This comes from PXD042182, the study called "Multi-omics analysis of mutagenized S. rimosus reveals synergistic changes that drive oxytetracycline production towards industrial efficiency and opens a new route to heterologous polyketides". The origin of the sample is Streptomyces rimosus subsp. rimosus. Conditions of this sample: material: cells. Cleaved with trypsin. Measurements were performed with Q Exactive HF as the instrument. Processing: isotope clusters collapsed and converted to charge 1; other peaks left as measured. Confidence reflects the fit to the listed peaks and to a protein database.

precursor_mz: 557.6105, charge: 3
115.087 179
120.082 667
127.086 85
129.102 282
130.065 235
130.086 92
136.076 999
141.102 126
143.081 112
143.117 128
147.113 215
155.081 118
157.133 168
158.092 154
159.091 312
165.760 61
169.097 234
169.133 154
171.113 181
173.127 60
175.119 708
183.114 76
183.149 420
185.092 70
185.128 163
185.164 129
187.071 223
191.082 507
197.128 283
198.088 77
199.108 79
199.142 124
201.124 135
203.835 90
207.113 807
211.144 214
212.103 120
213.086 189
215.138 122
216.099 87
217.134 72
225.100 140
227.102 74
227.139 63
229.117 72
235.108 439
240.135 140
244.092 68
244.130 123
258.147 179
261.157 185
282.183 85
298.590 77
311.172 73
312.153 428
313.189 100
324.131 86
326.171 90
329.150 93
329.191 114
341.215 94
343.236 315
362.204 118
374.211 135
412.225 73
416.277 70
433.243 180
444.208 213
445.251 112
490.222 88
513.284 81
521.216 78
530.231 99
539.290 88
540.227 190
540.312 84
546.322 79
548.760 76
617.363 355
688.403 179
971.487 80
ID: SFVDAWNYAALATNK
Match confidence: 99%
PTMs: none
Chemical formula: C77H111N19O23
Monoisotopic mass: 1669.8100 Da
Precursor mass error: -0.2 ppm
Intensity explained: 34%
Cleavages seen: 8 of 14
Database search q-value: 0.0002
Source protein: Oligopeptide-binding protein OppA (oppA2, A0ABY3YZP0)
Protein positions: 115-129
Species: Streptomyces rimosus
Neutral mass: 1669.810 Da
What each peak is:
mz,ion
120.082,immonium F
129.102,y1-H2O
130.086,y1-NH3
136.076,immonium Y
147.113,y1
159.091,immonium W
207.113,a2
235.108,b2
244.130,y2-NH3
261.157,y2
362.204,y3
433.243,y4
546.322,y5
617.363,y6
688.403,y7